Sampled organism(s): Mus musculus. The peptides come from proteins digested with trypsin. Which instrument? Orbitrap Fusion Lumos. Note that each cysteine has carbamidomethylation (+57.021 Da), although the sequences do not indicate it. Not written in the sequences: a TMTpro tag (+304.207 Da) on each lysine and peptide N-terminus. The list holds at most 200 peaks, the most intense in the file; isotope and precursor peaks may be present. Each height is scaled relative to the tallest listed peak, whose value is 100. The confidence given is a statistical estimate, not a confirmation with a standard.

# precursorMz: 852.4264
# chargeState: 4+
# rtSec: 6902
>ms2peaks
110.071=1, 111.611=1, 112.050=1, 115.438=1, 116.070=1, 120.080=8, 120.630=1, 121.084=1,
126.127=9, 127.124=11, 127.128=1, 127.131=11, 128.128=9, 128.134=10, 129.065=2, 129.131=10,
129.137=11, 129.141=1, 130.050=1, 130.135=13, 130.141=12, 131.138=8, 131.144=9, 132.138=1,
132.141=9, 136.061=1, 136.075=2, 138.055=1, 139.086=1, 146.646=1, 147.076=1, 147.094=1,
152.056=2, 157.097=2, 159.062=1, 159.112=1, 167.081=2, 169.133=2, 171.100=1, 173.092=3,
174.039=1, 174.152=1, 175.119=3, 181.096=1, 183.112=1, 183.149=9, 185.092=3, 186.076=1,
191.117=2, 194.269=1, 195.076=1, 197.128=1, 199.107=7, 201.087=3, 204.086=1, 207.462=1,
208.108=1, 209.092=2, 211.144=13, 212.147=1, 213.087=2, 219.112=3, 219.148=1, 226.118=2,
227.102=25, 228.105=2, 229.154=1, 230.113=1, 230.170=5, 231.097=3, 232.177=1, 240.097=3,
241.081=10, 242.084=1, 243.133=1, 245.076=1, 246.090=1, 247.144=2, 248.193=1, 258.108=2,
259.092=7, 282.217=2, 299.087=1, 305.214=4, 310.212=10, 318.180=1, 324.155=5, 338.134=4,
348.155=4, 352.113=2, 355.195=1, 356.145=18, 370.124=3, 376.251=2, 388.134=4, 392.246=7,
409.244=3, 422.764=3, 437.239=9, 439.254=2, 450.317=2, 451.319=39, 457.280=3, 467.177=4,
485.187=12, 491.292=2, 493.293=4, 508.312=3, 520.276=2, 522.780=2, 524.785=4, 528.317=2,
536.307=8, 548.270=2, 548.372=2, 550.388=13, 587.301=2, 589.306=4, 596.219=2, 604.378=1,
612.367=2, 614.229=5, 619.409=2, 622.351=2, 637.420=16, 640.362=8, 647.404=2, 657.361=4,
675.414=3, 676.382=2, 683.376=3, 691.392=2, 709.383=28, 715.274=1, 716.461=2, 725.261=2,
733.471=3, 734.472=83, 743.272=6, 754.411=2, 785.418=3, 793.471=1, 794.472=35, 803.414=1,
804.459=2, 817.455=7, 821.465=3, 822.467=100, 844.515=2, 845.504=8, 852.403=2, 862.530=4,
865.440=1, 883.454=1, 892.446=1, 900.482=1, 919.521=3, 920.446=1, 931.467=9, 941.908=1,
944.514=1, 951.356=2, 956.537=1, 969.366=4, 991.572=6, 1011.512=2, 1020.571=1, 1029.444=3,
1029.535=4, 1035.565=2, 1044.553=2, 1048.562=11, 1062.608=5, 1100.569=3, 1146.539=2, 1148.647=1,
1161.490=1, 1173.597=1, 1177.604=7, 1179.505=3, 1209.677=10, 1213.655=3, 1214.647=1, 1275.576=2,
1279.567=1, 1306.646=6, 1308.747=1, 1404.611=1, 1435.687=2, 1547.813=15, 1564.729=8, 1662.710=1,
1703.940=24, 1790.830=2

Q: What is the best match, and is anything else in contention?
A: STFS(ph)LPEEEEEPEPLVFAEQPSVK (99%)

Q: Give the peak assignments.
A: 451.319 y1, 550.388 y2, 637.420 y3, 734.472 y4, 862.530 y5, 991.572 y6, 1062.608 y7, 1209.677 y8, 1308.747 y9, 392.246 b1, 493.293 b2, 640.362 b3, 920.446 b5, 1146.539 b7, 1275.576 b8, 1404.611 b9, 1662.710 b11, 619.409 y3-H2O, 716.461 y4-H2O, 844.515 y5-H2O, 845.504 y5-NH3, 422.764 y5-H2O++, 622.351 b3-H2O, 709.383 b4-H3PO4, 822.467 b5-H3PO4, 919.521 b6-H3PO4, 1048.562 b7-H3PO4, 1177.604 b8-H3PO4, 1306.646 b9-H3PO4, 1435.687 b10-H3PO4, 1564.729 b11-H3PO4, 1790.830 b13-H3PO4, 612.367 a3, 892.446 a5, 157.097 internal PS-CO, 167.081 internal PS-H2O, 173.092 internal AE-CO, 183.149 internal LP-CO, 185.092 internal PS, 191.117 internal FA-CO, 199.107 internal PE-CO, 201.087 internal AE, 209.092 internal PE-H2O, 211.144 internal LP, 219.112 internal FA, 219.148 internal VF-CO, 226.118 internal QP, 227.102 internal PE, 230.113 internal EQ-CO, 231.097 internal EE-CO, 240.097 internal EQ-H2O, 241.081 internal EE-H2O, 247.144 internal VF, 258.108 internal EQ, 259.092 internal EE, 310.212 internal PLV, 318.180 internal VFA, 324.155 internal PEP, 338.134 internal PEE-H2O, 348.155 internal FAE, 356.145 internal PEE, 370.124 internal EEE-H2O, 388.134 internal EEE, 437.239 internal PEPL, 439.254 internal EPLV, 457.280 internal PLVF, 485.187 internal PEEE, 528.317 internal PLVFA, 536.307 internal PEPLV, 614.229 internal PEEEE, 657.361 internal PLVFAE, 683.376 internal PEPLVF, 743.272 internal PEEEEE, 120.080 imm F, 305.214 tag ion, 126.127 reporter, 127.124 reporter, 127.128 reporter, 127.131 reporter, 128.128 reporter, 128.134 reporter, 129.131 reporter, 129.137 reporter, 129.141 reporter, 130.135 reporter, 130.141 reporter, 131.138 reporter, 131.144 reporter, 132.138 reporter, 132.141 reporter, 121.084 imm F 13C, 212.147 internal LP 13C, 228.105 internal PE 13C, 242.084 internal EE-H2O 13C

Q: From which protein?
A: E3 ubiquitin-protein ligase TRAF7 (Traf7, Q922B6), residues 29 to 52.